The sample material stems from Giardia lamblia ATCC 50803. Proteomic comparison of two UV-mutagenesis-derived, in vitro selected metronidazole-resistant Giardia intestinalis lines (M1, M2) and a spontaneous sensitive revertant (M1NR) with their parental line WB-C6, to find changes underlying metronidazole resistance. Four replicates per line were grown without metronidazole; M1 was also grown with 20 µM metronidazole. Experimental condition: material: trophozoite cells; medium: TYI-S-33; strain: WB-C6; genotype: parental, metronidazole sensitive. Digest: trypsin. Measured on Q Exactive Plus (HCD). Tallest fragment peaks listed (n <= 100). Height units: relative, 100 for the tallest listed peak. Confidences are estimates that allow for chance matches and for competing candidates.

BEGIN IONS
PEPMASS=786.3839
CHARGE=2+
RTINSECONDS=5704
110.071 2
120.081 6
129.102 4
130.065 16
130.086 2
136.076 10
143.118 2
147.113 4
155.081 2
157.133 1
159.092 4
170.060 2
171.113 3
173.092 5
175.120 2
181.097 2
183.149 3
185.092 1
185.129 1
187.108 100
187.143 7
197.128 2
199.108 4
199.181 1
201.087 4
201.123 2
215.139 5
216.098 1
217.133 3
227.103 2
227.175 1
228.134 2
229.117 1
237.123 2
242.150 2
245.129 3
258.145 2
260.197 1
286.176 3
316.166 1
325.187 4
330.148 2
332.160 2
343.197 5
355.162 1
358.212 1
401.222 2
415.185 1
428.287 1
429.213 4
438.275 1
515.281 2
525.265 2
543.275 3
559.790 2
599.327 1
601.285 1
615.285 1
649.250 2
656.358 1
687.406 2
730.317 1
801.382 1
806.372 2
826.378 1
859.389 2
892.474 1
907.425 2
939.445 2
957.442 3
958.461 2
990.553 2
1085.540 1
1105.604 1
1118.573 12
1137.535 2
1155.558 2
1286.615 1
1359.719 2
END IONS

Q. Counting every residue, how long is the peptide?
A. Its length is 16 residues.

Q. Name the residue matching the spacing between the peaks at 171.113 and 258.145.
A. The spacing of 87.032 matches serine (S), whose residue mass is 87.032.

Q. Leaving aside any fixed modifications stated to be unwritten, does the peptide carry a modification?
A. Nope.

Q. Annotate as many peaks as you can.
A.
- y2 +PA, 187.108
- y3 +V, 286.176
- y8, 801.382
- b2 +GI, 171.113
- b3 +S, 258.145
- b6 +DGI, 543.275
- b7 +L, 656.358
- b10 +DGE, 957.442
- b12 +PT, 1155.558
- b4-H2O, 355.162
- b6-H2O, 525.265
- b10-H2O, 939.445
- b12-H2O, 1137.535
- a2, 143.118
- a6, 515.281
- internal-PT-H2O, 181.097
- internal-VP, 197.128
- internal-PT, 199.108
- internal-IL-CO, 199.181
- internal-IS, 201.123
- internal-EP, 227.103
- internal-IL, 227.175
- internal-LD, 229.117
- internal-PTM, 330.148
- internal-LDGE, 415.185
- internal-PTMV, 429.213

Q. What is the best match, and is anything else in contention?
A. GISDGILDGEPTMVPA, 99%

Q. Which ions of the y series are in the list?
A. y2, y3 and y8.

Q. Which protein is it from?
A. Coiled-coil protein (GL50803_00113677, A0A644F1V6, Giardia intestinalis), residues 978 to 993.

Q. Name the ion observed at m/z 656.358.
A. That peak, m/z 656.358, is b7: the first 7 residues (GISDGIL), charge 1+.